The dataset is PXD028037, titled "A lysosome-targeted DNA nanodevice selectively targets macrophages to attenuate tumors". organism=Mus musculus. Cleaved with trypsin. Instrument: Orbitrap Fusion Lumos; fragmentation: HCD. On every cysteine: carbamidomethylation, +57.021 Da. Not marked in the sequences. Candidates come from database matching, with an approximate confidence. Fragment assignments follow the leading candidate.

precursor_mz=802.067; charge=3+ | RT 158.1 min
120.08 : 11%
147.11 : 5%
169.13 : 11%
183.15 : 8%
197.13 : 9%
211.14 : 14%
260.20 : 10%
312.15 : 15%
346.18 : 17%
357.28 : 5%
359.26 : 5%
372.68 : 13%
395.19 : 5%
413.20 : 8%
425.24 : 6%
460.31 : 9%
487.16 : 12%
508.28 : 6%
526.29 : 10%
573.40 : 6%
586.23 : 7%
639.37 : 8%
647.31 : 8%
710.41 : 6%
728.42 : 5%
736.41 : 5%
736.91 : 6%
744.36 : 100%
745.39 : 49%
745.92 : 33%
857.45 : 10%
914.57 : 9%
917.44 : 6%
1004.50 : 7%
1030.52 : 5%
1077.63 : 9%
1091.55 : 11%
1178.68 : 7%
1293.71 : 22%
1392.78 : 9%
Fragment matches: y4 (346.18), y7 (647.31), y8 (744.36), y8^2+ (372.68), y9 (857.45), y10 (1004.50), y11 (1091.55), b7 (728.42), b3-H2O (312.15), b4-H2O (413.20), b5-H2O (526.29), b6-H2O (639.37), b7-H2O (710.41), int PNCD (487.16), int PNCDV (586.23), Imm-F (120.08)
Best hit: ETVTLLAPNCDVSFIPSVDGGGR, 0.90
Mods: only the fixed ones; Chemical formula: C103H166N28O36S; Calculated mass: 2403.1740 Da; Share of listed intensity explained: 49%; Bonds covered: 7 of 22; From protein: Hexokinase-3 (Hk3, Q3TRM8); Residues: 440-462; Observed mass: 2403.179 Da
Likely also present: IPVDTYNNILTVLK, 2+, precursor 801.96. Ions: y1 (147.11), b2 (211.14), y2 (260.20), y3 (359.26), b4 (425.24), y4 (460.31), y5 (573.40), y8 (914.57), b8 (917.44), b9 (1030.52), y9 (1077.63), y10 (1178.68), y12 (1392.78)